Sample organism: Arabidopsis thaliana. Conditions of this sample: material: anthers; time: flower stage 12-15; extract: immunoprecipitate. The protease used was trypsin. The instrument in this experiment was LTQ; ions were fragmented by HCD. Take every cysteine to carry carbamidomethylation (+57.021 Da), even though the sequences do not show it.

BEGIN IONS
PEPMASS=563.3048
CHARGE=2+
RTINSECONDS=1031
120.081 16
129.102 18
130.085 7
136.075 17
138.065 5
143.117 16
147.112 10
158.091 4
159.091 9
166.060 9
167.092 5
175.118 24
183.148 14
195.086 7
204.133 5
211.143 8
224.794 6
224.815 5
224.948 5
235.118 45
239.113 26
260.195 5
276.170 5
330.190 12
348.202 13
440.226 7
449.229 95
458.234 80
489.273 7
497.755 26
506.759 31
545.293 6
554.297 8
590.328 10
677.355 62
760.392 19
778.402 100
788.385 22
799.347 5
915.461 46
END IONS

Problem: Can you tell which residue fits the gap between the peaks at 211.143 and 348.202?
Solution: Difference 137.059, in line with histidine (H) (residue mass 137.059).

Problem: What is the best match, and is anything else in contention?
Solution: {"LPHTSTSGVAR": "99%"}

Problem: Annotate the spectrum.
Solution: 175.118: y1, 489.273: y5, 590.328: y6, 677.355: y7, 778.402: y8, 915.461: y9, 458.234: y9²⁺, 506.759: y10²⁺, 211.143: b2, 348.202: b3, 158.091: y1-NH3, 760.392: y8-H2O, 449.229: y9-H2O²⁺, 497.755: y10-H2O²⁺, 330.190: b3-H2O, 183.148: a2, 554.297: precursor-H2O²⁺, 235.118: int(PH), 239.113: int(HT)

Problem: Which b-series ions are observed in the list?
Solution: b2 and b3.